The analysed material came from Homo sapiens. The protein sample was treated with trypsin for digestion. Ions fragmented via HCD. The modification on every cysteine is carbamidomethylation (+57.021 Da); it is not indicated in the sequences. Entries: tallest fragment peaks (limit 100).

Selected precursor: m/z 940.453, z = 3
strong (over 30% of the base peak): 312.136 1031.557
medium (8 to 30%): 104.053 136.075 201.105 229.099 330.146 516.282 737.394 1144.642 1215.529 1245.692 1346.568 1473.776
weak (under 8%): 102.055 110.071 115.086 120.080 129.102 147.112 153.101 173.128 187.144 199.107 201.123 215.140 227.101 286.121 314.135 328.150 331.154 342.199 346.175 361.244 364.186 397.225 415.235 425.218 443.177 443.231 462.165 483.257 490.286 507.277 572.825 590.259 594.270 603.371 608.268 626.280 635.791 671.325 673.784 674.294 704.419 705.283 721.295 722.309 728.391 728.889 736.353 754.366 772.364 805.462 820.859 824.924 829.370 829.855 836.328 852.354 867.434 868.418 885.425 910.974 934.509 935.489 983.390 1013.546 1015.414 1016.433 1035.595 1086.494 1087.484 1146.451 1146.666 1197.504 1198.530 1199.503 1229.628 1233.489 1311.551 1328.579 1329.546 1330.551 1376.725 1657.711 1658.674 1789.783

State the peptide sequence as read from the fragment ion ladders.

Precursor record: m/z 940.453 | charge 3+ | neutral mass 2818.337 Da.

From the C-terminus, the y series, with water plus one proton (19.018) as its origin:
y1 147.112: +128.094 = K
y3 361.244: +214.132 = a gap (could be L/I + T, in either order)
y4 490.286: +129.042 = E
y5 603.371: +113.085 = L/I
y6 704.419: +101.048 = T
y7 805.462: +101.043 = T
y8 934.509: +129.047 = E
y9 1031.557: +97.048 = P
y10 1144.642: +113.085 = L/I
y11 1245.692: +101.050 = T
y12 1376.725: +131.033 = M
y13 1473.776: +97.051 = P
End of the y ladder to MH+: 1345.57 = residues left unassigned

b fragments, read from the N-terminus, starting with one proton (1.007):
b2 201.123: +200.116 = a gap (could be L/I + S, or T + V, in either order)
b3 364.186: +163.063 = Y
b5 626.280: +262.094 = a gap (could be D + F, or M + M, in either order)
b6 754.366: +128.086 = K
b(n) 1086.494: +332.128 = residues left unassigned
b(n) 1215.529: +129.035 = E
b(n) 1346.568: +131.039 = M

Combined: [gap 200.116]Y[gap 262.094]K[gap 332.128]EMPMTLPETTLE[gap 214.132]K. These steps give only the mass of each gap. L is written for L/I.

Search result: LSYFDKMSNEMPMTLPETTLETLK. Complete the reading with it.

LS weighs 200.116, for the gap of 200.116.
FD weighs 262.095, for the gap of 262.094.
MSN weighs 332.115, for the gap of 332.128.
TL weighs 214.132, for the gap of 214.132.
Its calculated mass is 2818.348 Da, and the precursor gives 2818.337.

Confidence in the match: 99%
Assignments: 147.112 (y1) | 361.244 (y3) | 490.286 (y4) | 603.371 (y5) | 704.419 (y6) | 805.462 (y7) | 934.509 (y8) | 1031.557 (y9) | 516.282 (y9++) | 1144.642 (y10) | 572.825 (y10++) | 1245.692 (y11) | 1376.725 (y12) | 1473.776 (y13) | 737.394 (y13++) | 867.434 (y15++) | 201.123 (b2) | 364.186 (b3) | 626.280 (b5) | 754.366 (b6) | 1086.494 (b9) | 1215.529 (b10) | 608.268 (b10++) | 1346.568 (b11) | 673.784 (b11++) | 722.309 (b12++) | 129.102 (y1-H2O) | 1013.546 (y9-H2O) | 507.277 (y9-H2O++) | 728.391 (y13-H2O++) | 728.889 (y13-NH3++) | 346.175 (b3-H2O) | 1197.504 (b10-H2O) | 1329.546 (b11-NH3) | 1657.711 (b14-H2O) | 1658.674 (b14-NH3) | 829.855 (b14-NH3++) | 173.128 (a2) | 187.144 (int(TL-CO)) | 199.107 (int(PE-CO)) | 201.105 (int(MP-CO)) | 215.140 (int(TL)) | 227.101 (int(PE)) | 229.099 (int(MP)) | 312.136 (int(PMT-H2O)) | 328.150 (int(PET)) | 330.146 (int(PMT)) | 443.231 (int(PMTL)) | 462.165 (int(MSNE)) | 671.325 (int(PETTLE)) | 102.055 (imm(E)) | 104.053 (imm(M)) | 120.080 (imm(F)) | 136.075 (imm(Y)) | 1330.551 (b11-NH3 iso1)